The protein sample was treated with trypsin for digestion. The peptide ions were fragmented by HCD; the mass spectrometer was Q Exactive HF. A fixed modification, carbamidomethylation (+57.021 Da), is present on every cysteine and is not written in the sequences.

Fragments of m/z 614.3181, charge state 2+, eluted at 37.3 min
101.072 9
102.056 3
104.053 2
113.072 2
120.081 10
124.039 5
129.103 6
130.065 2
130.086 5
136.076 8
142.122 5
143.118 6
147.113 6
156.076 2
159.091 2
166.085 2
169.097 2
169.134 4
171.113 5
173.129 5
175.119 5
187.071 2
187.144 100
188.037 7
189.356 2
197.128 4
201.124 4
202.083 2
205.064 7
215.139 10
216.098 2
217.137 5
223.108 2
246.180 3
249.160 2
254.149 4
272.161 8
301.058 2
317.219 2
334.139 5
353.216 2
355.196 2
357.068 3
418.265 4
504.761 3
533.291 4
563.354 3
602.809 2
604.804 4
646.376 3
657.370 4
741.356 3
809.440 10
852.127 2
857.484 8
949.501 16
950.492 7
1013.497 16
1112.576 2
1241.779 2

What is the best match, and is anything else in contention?
TIGM[Oxidation]YLDTAVK
Estimated confidence: very high, 99%
Runners-up: -

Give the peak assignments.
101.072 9 ?
102.056 3 ?
104.053 2 imm. M
113.072 2 ?
120.081 10 ?
124.039 5 ?
129.103 6 y1-H2O
130.065 2 ?
130.086 5 y1-NH3
136.076 8 imm. Y
142.122 5 ?
143.118 6 int. IG-CO
147.113 6 y1
156.076 2 ?
159.091 2 ?
166.085 2 ?
169.097 2 ?
169.134 4 ?
171.113 5 int. IG
173.129 5 ?
175.119 5 ?
187.071 2 ?
187.144 100 a2
188.037 7 ?
189.356 2 ?
197.128 4 b2-H2O
201.124 4 ?
202.083 2 ?
205.064 7 int. GM[Oxidation]
215.139 10 b2
216.098 2 ?
217.137 5 ?
223.108 2 ?
246.180 3 y2
249.160 2 ?
254.149 4 b3-H2O
272.161 8 b3
301.058 2 ?
317.219 2 y3
334.139 5 ?
353.216 2 ?
355.196 2 b4-CH4SO
357.068 3 ?
418.265 4 y4
504.761 3 ?
533.291 4 y5
563.354 3 ?
602.809 2 ?
604.804 4 ?
646.376 3 y6
657.370 4 ?
741.356 3 ?
809.440 10 y7
852.127 2 ?
857.484 8 ?
949.501 16 y9-CH4SO
950.492 7 ?
1013.497 16 y9
1112.576 2 ?
1241.779 2 ?

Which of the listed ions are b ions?
b2 and b3.

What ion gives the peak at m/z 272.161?
The identity of the m/z 272.161 peak is b3: the first 3 residues (TIG), charge 1+.